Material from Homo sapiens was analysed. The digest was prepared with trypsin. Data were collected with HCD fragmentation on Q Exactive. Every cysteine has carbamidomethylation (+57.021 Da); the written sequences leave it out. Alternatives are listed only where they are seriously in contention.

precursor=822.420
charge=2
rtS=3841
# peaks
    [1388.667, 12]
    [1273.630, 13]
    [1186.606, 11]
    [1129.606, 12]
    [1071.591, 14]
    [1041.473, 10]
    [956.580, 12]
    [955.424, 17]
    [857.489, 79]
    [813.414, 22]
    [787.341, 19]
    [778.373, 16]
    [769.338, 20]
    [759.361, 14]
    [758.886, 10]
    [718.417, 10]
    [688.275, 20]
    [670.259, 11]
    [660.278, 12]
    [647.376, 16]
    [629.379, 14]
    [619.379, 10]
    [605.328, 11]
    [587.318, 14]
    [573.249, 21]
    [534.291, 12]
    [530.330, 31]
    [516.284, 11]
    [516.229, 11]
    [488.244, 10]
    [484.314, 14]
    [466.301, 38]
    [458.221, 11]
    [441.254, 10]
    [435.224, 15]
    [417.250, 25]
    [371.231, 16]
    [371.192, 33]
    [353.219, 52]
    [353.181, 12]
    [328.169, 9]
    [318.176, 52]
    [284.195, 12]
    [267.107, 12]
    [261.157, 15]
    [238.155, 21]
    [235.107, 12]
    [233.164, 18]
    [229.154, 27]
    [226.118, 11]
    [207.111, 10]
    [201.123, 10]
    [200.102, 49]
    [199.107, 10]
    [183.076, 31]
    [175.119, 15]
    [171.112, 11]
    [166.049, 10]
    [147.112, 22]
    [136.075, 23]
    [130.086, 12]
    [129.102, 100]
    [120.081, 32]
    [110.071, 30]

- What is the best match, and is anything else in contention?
  [+27.9949]-VKDSDDVPMVLVGNK [90%]

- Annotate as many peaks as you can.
  129.102	y1-H2O
130.086	y1-NH3
147.112	y1
238.155	b2-H2O
261.157	y2
318.176	y3
328.169	int. VPM
353.181	b3-H2O
371.192	b3
417.250	y4
441.254	int. PMVL
458.221	b4
530.330	y5
573.249	b5
660.278	a6
670.259	b6-H2O
688.275	b6
758.886	y14++
769.338	b7-H2O
787.341	b7
813.414	parent-H2O++
857.489	y8
1071.591	y10
1186.606	y11
1273.630	y12
1388.667	y13

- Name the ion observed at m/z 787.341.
  m/z 787.341: b7, the first 7 residues (VKDSDDV), charge 1+.